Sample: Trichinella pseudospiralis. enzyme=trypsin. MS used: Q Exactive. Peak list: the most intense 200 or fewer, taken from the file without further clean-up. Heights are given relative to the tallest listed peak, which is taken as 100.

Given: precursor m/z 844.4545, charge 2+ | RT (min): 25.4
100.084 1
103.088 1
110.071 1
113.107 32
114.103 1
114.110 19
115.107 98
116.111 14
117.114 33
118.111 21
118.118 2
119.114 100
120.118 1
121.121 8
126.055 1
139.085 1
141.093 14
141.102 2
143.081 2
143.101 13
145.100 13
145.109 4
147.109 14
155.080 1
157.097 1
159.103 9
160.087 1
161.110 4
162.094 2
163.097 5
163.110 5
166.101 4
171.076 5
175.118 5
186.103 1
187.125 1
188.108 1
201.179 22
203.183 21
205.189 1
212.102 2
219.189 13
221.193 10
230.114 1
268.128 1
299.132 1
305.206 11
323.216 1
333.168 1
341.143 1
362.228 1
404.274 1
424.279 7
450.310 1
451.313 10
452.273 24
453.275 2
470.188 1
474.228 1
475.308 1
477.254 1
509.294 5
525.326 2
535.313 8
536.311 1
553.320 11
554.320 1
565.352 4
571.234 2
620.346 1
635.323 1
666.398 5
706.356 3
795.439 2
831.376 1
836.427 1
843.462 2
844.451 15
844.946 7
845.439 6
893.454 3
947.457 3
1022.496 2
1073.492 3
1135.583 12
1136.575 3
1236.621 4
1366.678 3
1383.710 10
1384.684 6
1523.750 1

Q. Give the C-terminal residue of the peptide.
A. The residue is lysine (K).

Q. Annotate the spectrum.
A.
m/z 113.107: reporter
m/z 114.103: reporter
m/z 114.110: reporter
m/z 115.107: reporter
m/z 116.111: reporter
m/z 117.114: reporter
m/z 118.111: reporter
m/z 118.118: reporter
m/z 119.114: reporter
m/z 120.118: reporter
m/z 121.121: reporter
m/z 305.206: tag ion
m/z 341.143: internal-PNE
m/z 424.279: a1
m/z 451.313: y1
m/z 452.273: b1
m/z 453.275: b1 13C
m/z 525.326: a2
m/z 535.313: b2-H2O
m/z 536.311: b2-H2O 13C
m/z 553.320: b2
m/z 554.320: b2 13C
m/z 565.352: y2
m/z 666.398: y3
m/z 795.439: y4
m/z 844.451: precursor^2
m/z 844.946: precursor^2 13C
m/z 893.454: b5
m/z 1022.496: b6
m/z 1135.583: y7
m/z 1236.621: y8

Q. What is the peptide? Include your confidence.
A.
1. [iTRAQ8plex]-FTPNEETNK[iTRAQ8plex] (secure)

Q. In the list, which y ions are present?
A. y1, y2, y3, y4, y7 and y8.

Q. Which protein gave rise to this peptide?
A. ADP-ribose pyrophosphatase, mitochondrial (Nudt9, A0A0V1F0D3), residues 238 to 246.